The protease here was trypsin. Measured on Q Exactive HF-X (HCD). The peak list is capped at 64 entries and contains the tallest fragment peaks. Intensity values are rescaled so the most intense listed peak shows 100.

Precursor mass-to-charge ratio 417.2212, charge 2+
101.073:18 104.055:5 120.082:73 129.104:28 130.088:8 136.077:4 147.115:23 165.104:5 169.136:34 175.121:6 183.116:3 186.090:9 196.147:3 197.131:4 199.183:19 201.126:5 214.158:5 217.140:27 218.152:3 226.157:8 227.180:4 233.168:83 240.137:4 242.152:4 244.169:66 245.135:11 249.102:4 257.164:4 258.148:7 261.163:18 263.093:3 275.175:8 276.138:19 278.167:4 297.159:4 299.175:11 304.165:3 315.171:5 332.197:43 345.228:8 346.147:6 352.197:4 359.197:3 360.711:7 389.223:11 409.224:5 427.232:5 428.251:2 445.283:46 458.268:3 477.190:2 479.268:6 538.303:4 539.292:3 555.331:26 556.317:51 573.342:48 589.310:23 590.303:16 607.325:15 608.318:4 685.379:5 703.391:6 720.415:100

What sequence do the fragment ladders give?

The uncharged mass of the precursor at m/z 417.2212 (2+) is 832.428 Da.

Series: y; read from: C-terminus; start: water plus a proton (19.018):
y1 147.115: +128.097 = K
y2 244.169: +97.054 = P
y3 359.197: +115.028 = D
y4 458.268: +99.071 = V
y5 589.310: +131.042 = M
Last y ion to MH+: 244.13 = a gap that fits F + P, or L/I + M (order open)

These singly charged ions give only part of the sequence: <244.13>MVDPK.

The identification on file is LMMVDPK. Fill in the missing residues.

244.13 = LM (calculated 244.125)
Its calculated mass is 832.419 Da, and the precursor gives 832.428.

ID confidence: near certain
Ions assigned: 104.06 -> imm M | 129.10 -> y1-18 | 130.09 -> y1-17 | 147.12 -> y1 | 217.14 -> a2 | 226.16 -> y2-18 | 244.17 -> y2 | 245.14 -> b2 | 359.20 -> y3 | 458.27 -> y4 | 589.31 -> y5